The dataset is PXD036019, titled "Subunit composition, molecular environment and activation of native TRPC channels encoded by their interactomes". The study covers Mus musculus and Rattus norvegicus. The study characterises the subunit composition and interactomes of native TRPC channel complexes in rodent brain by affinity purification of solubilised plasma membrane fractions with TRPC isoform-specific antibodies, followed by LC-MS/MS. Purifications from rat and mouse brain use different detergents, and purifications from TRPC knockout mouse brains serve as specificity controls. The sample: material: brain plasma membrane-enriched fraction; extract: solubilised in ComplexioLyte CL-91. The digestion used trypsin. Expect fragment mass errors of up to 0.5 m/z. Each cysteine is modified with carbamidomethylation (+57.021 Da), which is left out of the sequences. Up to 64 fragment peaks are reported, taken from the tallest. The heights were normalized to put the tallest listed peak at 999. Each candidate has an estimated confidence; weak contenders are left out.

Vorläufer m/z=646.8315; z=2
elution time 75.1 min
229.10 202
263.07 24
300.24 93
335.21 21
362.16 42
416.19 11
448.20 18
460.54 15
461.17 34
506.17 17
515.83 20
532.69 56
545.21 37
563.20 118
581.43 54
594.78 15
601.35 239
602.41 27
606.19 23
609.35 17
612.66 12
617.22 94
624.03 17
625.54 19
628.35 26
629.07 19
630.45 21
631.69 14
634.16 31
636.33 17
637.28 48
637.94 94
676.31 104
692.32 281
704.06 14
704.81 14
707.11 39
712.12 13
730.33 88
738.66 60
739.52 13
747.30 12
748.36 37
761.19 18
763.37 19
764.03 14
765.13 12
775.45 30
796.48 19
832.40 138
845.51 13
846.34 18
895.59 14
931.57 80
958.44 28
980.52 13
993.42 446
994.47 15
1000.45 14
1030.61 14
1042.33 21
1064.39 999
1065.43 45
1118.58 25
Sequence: DFVVGVLDLCR (fairly high, 90%)
PTMs: only the fixed ones | Chemical formula: C57H93N15O17S | Monoisotopic mass: 1291.6595 Da | Precursor mass error: -8.5 ppm | Share of listed intensity explained: 23%
Ions assigned:
m/z 335.21: y2
m/z 563.20: y4
m/z 676.31: y5
m/z 775.45: y6
m/z 832.40: y7
m/z 931.57: y8
m/z 263.07: b2
m/z 362.16: b3
m/z 461.17: b4
m/z 617.22: b6
m/z 730.33: b7
m/z 958.44: b9
m/z 1118.58: b10
m/z 545.21: y4-H2O
m/z 637.94: precursor-H2O^2